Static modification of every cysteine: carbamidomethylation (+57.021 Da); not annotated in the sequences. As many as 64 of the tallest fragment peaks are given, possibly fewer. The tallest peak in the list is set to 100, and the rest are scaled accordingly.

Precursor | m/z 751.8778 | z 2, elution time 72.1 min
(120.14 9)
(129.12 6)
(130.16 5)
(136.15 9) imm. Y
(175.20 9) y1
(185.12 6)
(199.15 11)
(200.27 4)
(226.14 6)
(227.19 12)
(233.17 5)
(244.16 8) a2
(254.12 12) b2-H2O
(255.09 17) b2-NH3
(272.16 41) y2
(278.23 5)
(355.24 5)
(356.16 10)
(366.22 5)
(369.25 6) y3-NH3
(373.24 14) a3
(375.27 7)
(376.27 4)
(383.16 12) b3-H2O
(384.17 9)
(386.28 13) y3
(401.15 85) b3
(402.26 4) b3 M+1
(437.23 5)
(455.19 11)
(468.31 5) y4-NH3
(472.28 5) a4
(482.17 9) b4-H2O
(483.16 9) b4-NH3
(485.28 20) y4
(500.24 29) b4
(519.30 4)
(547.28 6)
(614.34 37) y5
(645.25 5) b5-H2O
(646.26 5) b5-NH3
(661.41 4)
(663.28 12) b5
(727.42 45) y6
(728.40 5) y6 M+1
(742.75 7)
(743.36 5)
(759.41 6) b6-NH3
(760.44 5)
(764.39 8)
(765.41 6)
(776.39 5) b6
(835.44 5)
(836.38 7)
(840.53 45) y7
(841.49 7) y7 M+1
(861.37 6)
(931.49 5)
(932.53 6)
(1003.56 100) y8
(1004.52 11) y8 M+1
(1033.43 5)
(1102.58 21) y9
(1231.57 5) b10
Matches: {"(ac)-DNEVYLIEVNPR": "about even, 55%", "none of these": "about even, 45%"}

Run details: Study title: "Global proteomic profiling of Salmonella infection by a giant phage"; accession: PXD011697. Sample conditions: organism: Salmonella enterica serovar Typhimurium; material: cells; medium: M9CA medium with glucose. Enzyme: trypsin. Run on Orbitrap Fusion Lumos. Low-resolution MS/MS; allow 0.5 m/z on fragment masses.